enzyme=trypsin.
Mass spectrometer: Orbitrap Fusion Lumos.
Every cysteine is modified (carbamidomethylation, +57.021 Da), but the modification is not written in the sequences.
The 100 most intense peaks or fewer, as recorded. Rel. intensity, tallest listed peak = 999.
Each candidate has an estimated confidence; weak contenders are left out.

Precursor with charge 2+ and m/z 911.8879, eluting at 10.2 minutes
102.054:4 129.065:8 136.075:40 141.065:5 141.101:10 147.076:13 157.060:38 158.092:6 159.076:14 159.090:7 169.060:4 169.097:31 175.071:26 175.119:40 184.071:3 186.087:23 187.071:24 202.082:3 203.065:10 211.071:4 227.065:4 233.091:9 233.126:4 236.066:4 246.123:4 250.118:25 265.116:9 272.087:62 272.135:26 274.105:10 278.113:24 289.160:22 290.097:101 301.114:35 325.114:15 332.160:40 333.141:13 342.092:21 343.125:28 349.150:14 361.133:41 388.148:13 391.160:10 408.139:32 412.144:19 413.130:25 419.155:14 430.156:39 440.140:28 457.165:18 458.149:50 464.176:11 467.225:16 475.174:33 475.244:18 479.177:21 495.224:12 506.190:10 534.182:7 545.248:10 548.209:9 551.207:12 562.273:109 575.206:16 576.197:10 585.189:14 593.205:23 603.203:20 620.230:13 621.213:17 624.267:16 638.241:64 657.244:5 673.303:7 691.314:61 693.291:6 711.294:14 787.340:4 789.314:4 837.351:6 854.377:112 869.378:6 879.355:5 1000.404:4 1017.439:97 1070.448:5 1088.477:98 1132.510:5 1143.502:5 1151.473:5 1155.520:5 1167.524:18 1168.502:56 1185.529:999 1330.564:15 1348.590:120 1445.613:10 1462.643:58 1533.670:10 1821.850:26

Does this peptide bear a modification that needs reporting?
No modification to report.

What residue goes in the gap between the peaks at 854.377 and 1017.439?
gap=163.062; residue=tyrosine (Y); residue mass=163.063

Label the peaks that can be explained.
175.119 -> y1 | 289.160 -> y2 | 475.244 -> y3 | 562.273 -> y4 | 691.314 -> y5 | 854.377 -> y6 | 1017.439 -> y7 | 1088.477 -> y8 | 1185.529 -> y9 | 1348.590 -> y10 | 1462.643 -> y11 | 1533.670 -> y12 | 175.071 -> b2 | 290.097 -> b3 | 361.133 -> b4 | 475.174 -> b5 | 638.241 -> b6 | 158.092 -> y1-NH3 | 272.135 -> y2-NH3 | 545.248 -> y4-NH3 | 673.303 -> y5-H2O | 837.351 -> y6-NH3 | 1000.404 -> y7-NH3 | 1167.524 -> y9-H2O | 1168.502 -> y9-NH3 | 1445.613 -> y11-NH3 | 157.060 -> b2-H2O | 272.087 -> b3-H2O | 343.125 -> b4-H2O | 457.165 -> b5-H2O | 458.149 -> b5-NH3 | 620.230 -> b6-H2O | 621.213 -> b6-NH3 | 147.076 -> a2 | 333.141 -> a4 | 141.101 -> int. PA-CO | 159.076 -> int. DA-CO | 169.097 -> int. PA | 186.087 -> int. AN | 187.071 -> int. DA | 203.065 -> int. SD | 250.118 -> int. NY-CO | 274.105 -> int. SDA | 278.113 -> int. NY | 301.114 -> int. DAN | 332.160 -> int. YPA | 349.150 -> int. ANY | 388.148 -> int. SDAN | 464.176 -> int. DANY | 495.224 -> int. YPAY | 624.267 -> int. PAYYE | 711.294 -> int. PAYYES | 102.054 -> E immonium | 136.075 -> Y immonium | 159.090 -> W immonium

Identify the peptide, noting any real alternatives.
SSDANYPAYYESWNR
Confidence: very strong, 99%

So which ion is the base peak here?
At m/z 1185.529 the ion is y9, which denotes the last 9 residues (PAYYESWNR), charge 1+.

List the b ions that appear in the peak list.
b2, b3, b4, b5 and b6.